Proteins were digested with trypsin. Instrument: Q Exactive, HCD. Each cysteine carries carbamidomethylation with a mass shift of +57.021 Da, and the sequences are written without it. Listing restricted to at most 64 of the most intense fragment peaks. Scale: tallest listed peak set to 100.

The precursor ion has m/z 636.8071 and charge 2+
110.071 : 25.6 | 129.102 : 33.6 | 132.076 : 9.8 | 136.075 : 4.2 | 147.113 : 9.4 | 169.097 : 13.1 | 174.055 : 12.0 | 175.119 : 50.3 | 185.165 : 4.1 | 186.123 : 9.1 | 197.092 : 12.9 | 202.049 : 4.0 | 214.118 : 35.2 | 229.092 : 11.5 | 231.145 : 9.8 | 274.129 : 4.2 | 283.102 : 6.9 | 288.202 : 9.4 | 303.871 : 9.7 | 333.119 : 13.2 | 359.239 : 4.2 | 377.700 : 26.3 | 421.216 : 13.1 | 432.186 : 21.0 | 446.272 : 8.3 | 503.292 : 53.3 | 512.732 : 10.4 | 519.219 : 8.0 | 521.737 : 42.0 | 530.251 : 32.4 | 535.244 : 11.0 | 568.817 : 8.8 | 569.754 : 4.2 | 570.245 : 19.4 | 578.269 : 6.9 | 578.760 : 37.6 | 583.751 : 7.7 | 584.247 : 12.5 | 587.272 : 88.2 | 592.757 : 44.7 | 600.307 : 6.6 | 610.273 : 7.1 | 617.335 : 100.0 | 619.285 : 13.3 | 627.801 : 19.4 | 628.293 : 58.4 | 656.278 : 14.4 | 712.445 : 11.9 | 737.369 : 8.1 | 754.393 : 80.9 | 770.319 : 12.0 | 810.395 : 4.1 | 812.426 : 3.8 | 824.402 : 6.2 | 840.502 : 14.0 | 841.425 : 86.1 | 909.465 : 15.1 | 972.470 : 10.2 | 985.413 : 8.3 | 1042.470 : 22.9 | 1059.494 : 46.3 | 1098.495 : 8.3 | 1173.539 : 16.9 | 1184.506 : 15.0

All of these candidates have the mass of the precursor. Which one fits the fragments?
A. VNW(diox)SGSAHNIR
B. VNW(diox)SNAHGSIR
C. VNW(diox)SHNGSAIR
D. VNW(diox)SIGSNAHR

C: VNW(diox)SHNGSAIR. Totals of matched b and y ions: 15 for A, 15 for B, 21 for C and 13 for D.

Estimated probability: 0.90
Peak labels: 175.12 is y1 | 288.20 is y2 | 359.24 is y3 | 446.27 is y4 | 503.29 is y5 | 617.34 is y6 | 754.39 is y7 | 377.70 is y7++ | 841.43 is y8 | 421.22 is y8++ | 1059.49 is y9 | 530.25 is y9++ | 1173.54 is y10 | 587.27 is y10++ | 214.12 is b2 | 432.19 is b3 | 519.22 is b4 | 656.28 is b5 | 770.32 is b6 | 985.41 is b9 | 1098.50 is b10 | 600.31 is y6-NH3 | 737.37 is y7-NH3 | 824.40 is y8-NH3 | 1042.47 is y9-NH3 | 521.74 is y9-NH3++ | 578.27 is y10-H2O++ | 578.76 is y10-NH3++ | 197.09 is b2-NH3 | 186.12 is a2 | 627.80 is precursor-H2O++ | 628.29 is precursor-NH3++ | 333.12 is NW(diox) internal | 110.07 is imm. H